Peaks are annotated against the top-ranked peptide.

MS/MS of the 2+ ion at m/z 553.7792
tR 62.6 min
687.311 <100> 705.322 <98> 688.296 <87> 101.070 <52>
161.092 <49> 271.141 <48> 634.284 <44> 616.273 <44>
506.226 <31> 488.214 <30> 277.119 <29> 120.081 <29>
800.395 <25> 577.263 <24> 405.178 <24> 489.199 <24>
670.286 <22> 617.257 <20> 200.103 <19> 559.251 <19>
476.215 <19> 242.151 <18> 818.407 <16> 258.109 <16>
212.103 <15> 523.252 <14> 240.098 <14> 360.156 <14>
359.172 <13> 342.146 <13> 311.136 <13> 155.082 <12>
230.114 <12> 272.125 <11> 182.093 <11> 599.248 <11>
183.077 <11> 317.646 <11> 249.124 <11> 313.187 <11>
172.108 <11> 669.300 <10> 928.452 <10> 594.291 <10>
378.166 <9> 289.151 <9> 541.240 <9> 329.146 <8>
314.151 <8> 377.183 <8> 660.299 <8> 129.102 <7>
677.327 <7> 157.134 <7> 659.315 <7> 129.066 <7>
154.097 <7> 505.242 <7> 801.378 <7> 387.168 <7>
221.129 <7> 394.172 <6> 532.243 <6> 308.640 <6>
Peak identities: 161.092 y2, 289.151 y3, 230.114 b2, 377.183 b3, 506.226 b4, 634.284 b5, 705.322 b6, 818.407 b7, 271.141 y3-H2O, 272.125 y3-NH3, 212.103 b2-H2O, 359.172 b3-H2O, 360.156 b3-NH3, 488.214 b4-H2O, 489.199 b4-NH3, 616.273 b5-H2O, 617.257 b5-NH3, 687.311 b6-H2O, 688.296 b6-NH3, 800.395 b7-H2O, 801.378 b7-NH3, 928.452 b8-H2O, 101.070 a1, 677.327 a6, 172.108 internal QA-CO, 200.103 internal QA, 221.129 internal TF-CO, 240.098 internal EQ-H2O, 242.151 internal IQ, 249.124 internal TF, 258.109 internal EQ, 277.119 internal FE, 311.136 internal EQA-H2O, 313.187 internal QAI, 329.146 internal EQA, 378.166 internal TFE, 387.168 internal FEQ-H2O, 405.178 internal FEQ, 476.215 internal FEQA, 120.081 immonium F
Top hit: QTFEQAIQAA
How sure: 0.99
Chemical formula: C48H75N13O17 | Monoisotopic mass: 1105.5404 Da | Backbone bonds with an ion: 7 of 9 | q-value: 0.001 | Protein match: M-phase inducer phosphatase 2 (CDC25B, P30305) | Residues: 126-135 | Species: Homo sapiens

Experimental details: Sample species: Homo sapiens. Keep in mind that nobody digested this sample with a protease before measuring it. Tandem mass spectra were obtained on Orbitrap Fusion.